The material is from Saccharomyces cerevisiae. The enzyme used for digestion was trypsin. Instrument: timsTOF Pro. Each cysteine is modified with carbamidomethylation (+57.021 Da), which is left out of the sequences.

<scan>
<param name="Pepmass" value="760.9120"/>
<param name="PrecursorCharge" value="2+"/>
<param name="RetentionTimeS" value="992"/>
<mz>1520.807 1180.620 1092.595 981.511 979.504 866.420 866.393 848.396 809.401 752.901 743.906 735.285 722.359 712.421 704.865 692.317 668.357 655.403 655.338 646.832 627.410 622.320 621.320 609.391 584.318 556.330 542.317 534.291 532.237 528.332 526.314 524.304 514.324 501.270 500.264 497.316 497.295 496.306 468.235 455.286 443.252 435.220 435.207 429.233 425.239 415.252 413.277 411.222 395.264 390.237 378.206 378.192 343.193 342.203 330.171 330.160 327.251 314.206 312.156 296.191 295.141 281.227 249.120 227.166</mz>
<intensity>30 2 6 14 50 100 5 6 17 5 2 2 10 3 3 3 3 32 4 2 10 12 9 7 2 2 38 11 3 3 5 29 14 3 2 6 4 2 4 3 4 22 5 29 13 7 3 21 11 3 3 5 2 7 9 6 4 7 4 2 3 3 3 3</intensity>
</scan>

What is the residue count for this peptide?
It contains 16 residues.

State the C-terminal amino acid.
K, lysine.

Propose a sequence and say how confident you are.
LVESLLGSTSVGSGSK
Certainty: 99%
Also possible: nothing close

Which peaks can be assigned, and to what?
y4 378.19
y5 435.22
y6 534.29
y7 621.32
y8 722.36
y9 809.40
y10 866.42
y11 979.50
y12 1092.60
b3 342.20
b4 429.23
b5 542.32
b6 655.40
b7 712.42
b4-H2O 411.22
b5-H2O 524.30
a3 314.21
a5 514.32
a6 627.41
prec 1520.81
int. ESLL 443.25

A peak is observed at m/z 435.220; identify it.
The peak at m/z 435.220 comes from y5, that is, the last 5 residues (GSGSK), charge 1+.